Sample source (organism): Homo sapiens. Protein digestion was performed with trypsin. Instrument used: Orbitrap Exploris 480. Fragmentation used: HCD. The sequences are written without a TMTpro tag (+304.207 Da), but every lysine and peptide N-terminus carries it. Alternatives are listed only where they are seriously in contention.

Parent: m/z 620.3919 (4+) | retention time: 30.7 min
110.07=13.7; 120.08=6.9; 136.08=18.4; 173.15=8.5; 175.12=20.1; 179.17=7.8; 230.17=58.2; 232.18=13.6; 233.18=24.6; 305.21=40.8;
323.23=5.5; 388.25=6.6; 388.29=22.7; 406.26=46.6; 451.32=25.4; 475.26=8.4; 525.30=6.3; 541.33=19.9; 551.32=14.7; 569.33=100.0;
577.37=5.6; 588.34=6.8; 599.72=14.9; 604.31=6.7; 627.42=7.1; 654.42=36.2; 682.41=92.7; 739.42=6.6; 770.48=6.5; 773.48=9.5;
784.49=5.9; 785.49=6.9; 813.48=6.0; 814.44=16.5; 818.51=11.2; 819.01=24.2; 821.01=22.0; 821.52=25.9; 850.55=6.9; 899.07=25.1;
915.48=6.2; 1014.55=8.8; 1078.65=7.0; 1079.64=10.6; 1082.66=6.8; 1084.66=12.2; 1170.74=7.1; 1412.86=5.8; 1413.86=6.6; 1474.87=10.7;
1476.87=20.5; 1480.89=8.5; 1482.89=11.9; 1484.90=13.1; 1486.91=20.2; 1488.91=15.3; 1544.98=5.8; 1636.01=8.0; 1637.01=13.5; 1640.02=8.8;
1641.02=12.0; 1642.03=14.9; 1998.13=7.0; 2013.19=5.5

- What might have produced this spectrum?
  TYIPPKGETKK
Match confidence: secure

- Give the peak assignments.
  imm(Y) 136.08
cleaved tag 305.21
b1 406.26
y1 451.32
a2 541.33
b2-H2O 551.32
b2 569.33
y8(3+) 599.72
int. PPK 627.42
a3 654.42
b3 682.41
int. PPKGE 813.48
y7(2+) 850.55
y8(2+) 899.07
y5 1170.74
b8-H2O 1476.87

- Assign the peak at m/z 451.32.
  Ion: y1. m/z: 451.32. Corresponds to the last residue (K), charge 1+.

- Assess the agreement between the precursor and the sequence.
  Taking 620.3914 as the calculated m/z, the error equals +0.9 ppm.

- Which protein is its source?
  High mobility group protein B1 (HMGB1, P09429), residues 77 to 87 (shared; other genes: 1).

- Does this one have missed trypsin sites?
  2; cleavage was missed after K6 and K10.